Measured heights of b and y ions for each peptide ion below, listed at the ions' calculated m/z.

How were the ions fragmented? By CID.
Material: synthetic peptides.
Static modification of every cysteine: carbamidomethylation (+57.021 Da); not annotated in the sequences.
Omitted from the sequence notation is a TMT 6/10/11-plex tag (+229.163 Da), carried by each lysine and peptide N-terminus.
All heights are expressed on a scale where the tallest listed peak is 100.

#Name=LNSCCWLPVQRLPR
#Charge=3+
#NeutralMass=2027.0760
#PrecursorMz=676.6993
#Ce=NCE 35
#mz	Height %	label
271.182	2	y4 2+
272.172	18	y2
343.254	16	b1
385.256	11	y3
433.272	34	y7 2+
457.297	16	b2
489.814	16	y8 2+
541.357	5	y4
544.329	14	b3
582.854	11	y9 2+
662.869	18	y10 2+
704.360	32	b4
742.884	5	y11 2+
768.484	5	y6
786.400	18	y12 2+
822.421	52	b11 2+
843.422	70	y13 2+
864.391	89	b5
865.537	100	y7
878.963	25	b12 2+
927.489	43	b13 2+
978.621	5	y8
1050.470	45	b6
1163.554	36	b7
1164.700	18	y9
//

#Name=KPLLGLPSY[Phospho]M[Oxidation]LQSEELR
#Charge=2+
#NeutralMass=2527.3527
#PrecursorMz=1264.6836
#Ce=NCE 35
#mz	Height %	label
417.246	4	y3
511.253	1	y8 2+
546.288	4	y4
587.428	100	b1
632.768	2	y9 2+
633.320	8	y5
676.284	3	y10 2+
684.481	2	b2
754.438	2	b9 2+
761.379	3	y6
781.352	1	y12 2+
797.565	18	b3
809.863	2	y13 2+
827.956	1	b10 2+
866.405	4	y14 2+
874.463	5	y7
884.498	2	b11 2+
910.649	34	b4
922.947	4	y15 2+
948.527	7	b12 2+
967.670	25	b5
971.473	9	y16 2+
1021.498	5	y8
1056.564	7	b14 2+
1080.755	63	b6
1121.086	7	b15 2+
1177.807	14	b7
1351.560	6	y10
1448.613	40	y11
1507.869	3	b9
1561.697	4	y12
1618.718	21	y13
1654.904	2	b10
1731.802	4	y14
1767.988	1	b11
1844.886	11	y15
1896.047	4	b12
1941.939	50	y16
//

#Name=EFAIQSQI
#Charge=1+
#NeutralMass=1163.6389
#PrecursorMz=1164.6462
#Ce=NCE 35
#mz	Height %	label
359.213	19	b1
506.281	47	b2
577.318	100	b3
659.372	1	y6
690.402	96	b4
806.441	3	y7
818.461	85	b5
905.493	44	b6
1033.552	27	b7
//

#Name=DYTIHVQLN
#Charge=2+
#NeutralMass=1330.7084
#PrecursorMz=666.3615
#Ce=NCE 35
#mz	Height %	label
345.197	2	b1
374.203	3	y3
430.229	22	b5 2+
473.272	2	y4
479.763	19	b6 2+
543.793	100	b7 2+
600.335	70	b8 2+
609.308	5	b3
610.331	7	y5
722.392	14	b4
723.415	6	y6
859.451	15	b5
958.520	18	b6
//